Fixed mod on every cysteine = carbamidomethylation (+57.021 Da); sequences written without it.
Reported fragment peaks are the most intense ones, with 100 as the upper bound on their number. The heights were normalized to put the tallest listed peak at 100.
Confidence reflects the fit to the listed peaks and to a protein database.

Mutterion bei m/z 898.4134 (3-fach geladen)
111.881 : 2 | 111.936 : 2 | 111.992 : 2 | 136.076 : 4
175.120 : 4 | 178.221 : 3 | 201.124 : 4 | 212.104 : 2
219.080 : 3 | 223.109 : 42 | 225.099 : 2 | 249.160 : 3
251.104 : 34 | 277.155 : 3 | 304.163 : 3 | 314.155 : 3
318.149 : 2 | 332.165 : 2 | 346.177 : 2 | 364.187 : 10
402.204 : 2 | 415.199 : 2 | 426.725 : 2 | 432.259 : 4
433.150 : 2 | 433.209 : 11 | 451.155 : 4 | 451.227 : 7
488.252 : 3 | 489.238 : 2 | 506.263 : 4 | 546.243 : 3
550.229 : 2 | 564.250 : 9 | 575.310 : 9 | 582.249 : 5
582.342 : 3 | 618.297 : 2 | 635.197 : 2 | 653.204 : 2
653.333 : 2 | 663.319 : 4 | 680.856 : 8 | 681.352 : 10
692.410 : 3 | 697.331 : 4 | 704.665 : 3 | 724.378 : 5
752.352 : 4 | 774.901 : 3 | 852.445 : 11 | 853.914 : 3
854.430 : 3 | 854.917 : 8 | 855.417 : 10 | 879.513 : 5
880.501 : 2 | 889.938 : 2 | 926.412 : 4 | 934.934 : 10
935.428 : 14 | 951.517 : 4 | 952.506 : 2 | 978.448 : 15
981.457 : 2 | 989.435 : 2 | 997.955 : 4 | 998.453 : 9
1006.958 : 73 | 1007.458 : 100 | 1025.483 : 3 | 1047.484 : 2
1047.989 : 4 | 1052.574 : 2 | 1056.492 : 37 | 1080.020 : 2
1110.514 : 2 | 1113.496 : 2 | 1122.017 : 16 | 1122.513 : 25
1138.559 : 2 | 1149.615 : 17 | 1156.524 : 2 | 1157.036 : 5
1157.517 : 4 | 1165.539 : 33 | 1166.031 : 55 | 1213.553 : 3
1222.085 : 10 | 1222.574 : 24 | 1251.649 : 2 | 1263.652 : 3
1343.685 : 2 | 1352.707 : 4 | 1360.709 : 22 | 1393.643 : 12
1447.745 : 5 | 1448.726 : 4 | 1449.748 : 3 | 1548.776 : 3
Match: SYLSMVGSCCTSPNPTVCFLKER (high)
Formula: C113H181N31O37S4
Calculated monoisotopic mass: 2692.2118 Da
Error: +2.5 ppm
Backbone bonds with an ion: 20 of 22
Species: Bos taurus
Measured neutral mass: 2692.218 Da
Fragment assignments:
- y1, 175.120
- y2, 304.163
- y3, 432.259
- y5, 692.410
- y6, 852.445
- y6 2+, 426.725
- y7, 951.517
- y8, 1052.574
- y9, 1149.615
- y9 2+, 575.310
- y10, 1263.652
- y11, 1360.709
- y11 2+, 680.856
- y12, 1447.745
- y12 2+, 724.378
- y13, 1548.776
- y13 2+, 774.901
- y14 2+, 854.917
- y15 2+, 934.934
- y16 2+, 978.448
- y17 2+, 1006.958
- y18 2+, 1056.492
- y19 2+, 1122.017
- y20 2+, 1165.539
- y21 2+, 1222.085
- b2, 251.104
- b3, 364.187
- b4, 451.227
- y11-NH3, 1343.685
- y15-NH3 2+, 926.412
- y17-H2O 2+, 997.955
- y17-NH3 2+, 998.453
- y18-H2O 2+, 1047.484
- y18-NH3 2+, 1047.989
- y19-NH3 2+, 1113.496
- y20-H2O 2+, 1156.524
- y20-NH3 2+, 1157.036
- y21-NH3 2+, 1213.553
- b3-H2O, 346.177
- b4-H2O, 433.209
- b5-H2O, 564.250
- b6-H2O, 663.319
- a2, 223.109
- int(LS), 201.124
- int(PN), 212.104
- int(SM), 219.080
- int(YL-CO), 249.160
- int(YL), 277.155
- int(LSM-H2O), 314.155
- int(SMV), 318.149
- int(LSM), 332.165
- imm Y, 136.076
- y11 2+ M+1, 681.352
- y14 2+ M+1, 855.417
- y15 2+ M+1, 935.428
- y17 2+ M+1, 1007.458
- y19 2+ M+1, 1122.513
- y20 2+ M+1, 1166.031

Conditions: The sample originates from Mus musculus. Experimental condition: strain: MIN6; material: small extracellular vesicles from beta cells; treatment: pro-inflammatory cytokines. Digest: trypsin. Instrument: Orbitrap Fusion Lumos (fragmentation by HCD).